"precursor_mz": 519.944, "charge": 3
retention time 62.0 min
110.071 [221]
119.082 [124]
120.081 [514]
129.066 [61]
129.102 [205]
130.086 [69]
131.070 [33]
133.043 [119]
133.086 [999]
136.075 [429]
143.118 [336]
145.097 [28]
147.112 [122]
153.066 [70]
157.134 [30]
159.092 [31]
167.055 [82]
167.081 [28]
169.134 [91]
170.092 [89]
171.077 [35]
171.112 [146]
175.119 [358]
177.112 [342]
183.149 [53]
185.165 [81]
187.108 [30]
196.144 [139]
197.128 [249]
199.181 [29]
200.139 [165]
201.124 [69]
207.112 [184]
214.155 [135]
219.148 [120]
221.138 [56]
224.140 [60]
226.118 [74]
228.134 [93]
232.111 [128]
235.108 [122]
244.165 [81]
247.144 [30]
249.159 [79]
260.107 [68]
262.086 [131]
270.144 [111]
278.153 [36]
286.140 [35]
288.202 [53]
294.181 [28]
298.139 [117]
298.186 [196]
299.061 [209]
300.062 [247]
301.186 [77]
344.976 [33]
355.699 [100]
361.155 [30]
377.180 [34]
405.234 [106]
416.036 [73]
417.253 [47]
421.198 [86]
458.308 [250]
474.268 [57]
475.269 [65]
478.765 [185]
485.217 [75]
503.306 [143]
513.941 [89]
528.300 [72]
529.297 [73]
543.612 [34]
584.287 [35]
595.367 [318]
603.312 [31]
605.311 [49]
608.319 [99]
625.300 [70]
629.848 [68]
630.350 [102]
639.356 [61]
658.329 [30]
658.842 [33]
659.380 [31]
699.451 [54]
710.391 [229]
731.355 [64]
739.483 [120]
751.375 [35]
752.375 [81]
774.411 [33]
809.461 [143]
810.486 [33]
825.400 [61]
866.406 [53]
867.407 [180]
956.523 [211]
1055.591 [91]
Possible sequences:
#1 QLTC[+57.0215]VFVDHGLLR (prob. 99%)
PTMs: carbamidomethylation on C4
Chemical formula: C69H112N20O19S
Matched intensity: 32%
Backbone bonds with an ion: 10 of 12
Order taken from the database: Q1-L2, G10-L11
Matched peaks: 175.119 -> y1, 288.202 -> y2, 458.308 -> y4, 595.367 -> y5, 298.186 -> y5^2, 710.391 -> y6, 355.699 -> y6^2, 809.461 -> y7, 405.234 -> y7^2, 956.523 -> y8, 478.765 -> y8^2, 1055.591 -> y9, 528.300 -> y9^2, 608.319 -> y10^2, 658.842 -> y11^2, 224.140 -> b2-18, 485.217 -> b4-18, 584.287 -> b5-18, 731.355 -> b6-18, 214.155 -> a2, 513.941 -> parent-18^3, 361.155 -> internal TC[+57.0215]V, 110.071 -> imm(H), 120.081 -> imm(F), 133.043 -> imm(C(cam))

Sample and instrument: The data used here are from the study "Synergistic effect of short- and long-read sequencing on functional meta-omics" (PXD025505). Sample conditions: organism: human gut metagenome; material: feces; clinical group: healthy; extract: protein fraction from sequential DNA/RNA/protein extraction, in-gel tryptic digest. Peptides were generated by digestion with trypsin. Tandem mass spectra were obtained on Q Exactive HF.